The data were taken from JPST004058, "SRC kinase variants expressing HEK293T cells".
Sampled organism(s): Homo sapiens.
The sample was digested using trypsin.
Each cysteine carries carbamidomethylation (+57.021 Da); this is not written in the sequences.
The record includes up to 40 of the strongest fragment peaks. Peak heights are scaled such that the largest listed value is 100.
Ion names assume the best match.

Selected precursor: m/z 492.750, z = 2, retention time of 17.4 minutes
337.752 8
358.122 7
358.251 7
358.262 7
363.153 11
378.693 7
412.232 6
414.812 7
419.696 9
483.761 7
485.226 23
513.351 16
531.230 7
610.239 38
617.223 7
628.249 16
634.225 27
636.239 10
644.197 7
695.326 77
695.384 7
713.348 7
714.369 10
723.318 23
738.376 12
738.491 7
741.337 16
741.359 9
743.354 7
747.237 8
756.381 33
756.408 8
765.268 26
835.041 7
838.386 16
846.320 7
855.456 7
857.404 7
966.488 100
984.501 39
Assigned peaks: y4 (513.351), y5 +Y[Phospho] (756.381), y5++ (378.693), y6 +V (855.456), b4 (628.249), b5 +I (741.337), b6 +P (838.386), b6++ (419.696), b4-H2O (610.239), b5-H2O (723.318)
Peptide matches:
  EVY[Phospho]RIPK, probability 99%
Elemental formula: C42H70N11O14P
Monoisotopic mass: 983.4841 Da
Intensity explained: 28%
Cleavages seen: 6 of 6
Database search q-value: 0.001
Taxon: Homo sapiens
Precursor neutral mass: 983.485 Da
Residues whose order the peaks leave open: none